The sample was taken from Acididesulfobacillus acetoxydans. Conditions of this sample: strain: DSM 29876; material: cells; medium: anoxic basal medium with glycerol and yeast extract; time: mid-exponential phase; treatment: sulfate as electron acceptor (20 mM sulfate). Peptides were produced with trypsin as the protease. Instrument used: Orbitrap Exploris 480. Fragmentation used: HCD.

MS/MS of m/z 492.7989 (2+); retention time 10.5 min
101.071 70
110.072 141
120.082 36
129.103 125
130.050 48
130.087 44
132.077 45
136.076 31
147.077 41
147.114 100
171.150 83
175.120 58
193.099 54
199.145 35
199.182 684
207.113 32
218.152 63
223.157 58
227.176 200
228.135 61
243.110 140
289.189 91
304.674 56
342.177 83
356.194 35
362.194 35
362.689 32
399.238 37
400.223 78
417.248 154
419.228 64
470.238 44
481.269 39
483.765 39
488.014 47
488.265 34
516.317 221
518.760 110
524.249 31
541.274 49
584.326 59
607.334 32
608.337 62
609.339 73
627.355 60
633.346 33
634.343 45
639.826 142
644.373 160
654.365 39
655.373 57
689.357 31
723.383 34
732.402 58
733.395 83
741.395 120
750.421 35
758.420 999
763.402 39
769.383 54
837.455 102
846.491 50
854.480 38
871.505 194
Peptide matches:
#1 LLNQVQAAK: 0.99
Mass error: +7.0 ppm
Share of listed intensity explained: 64%
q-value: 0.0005
Protein match: Twitching mobility protein (DEACI_1537, A0A8S0WP09)
Residues: 55-63
Explained peaks:
m/z 101.071: imm. Q
m/z 129.103: y1-H2O
m/z 130.087: y1-NH3
m/z 147.114: y1
m/z 199.182: a2
m/z 218.152: y2
m/z 227.176: b2
m/z 228.135: int(LN)
m/z 243.110: int(NQ)
m/z 289.189: y3
m/z 342.177: int(NQV)
m/z 356.194: int(LNQ)
m/z 399.238: y4-H2O
m/z 400.223: y4-NH3
m/z 417.248: y4
m/z 470.238: int(NQVQ)
m/z 516.317: y5
m/z 627.355: y6-NH3
m/z 644.373: y6
m/z 741.395: y7-NH3
m/z 750.421: b7-NH3
m/z 758.420: y7
m/z 854.480: y8-NH3
m/z 871.505: y8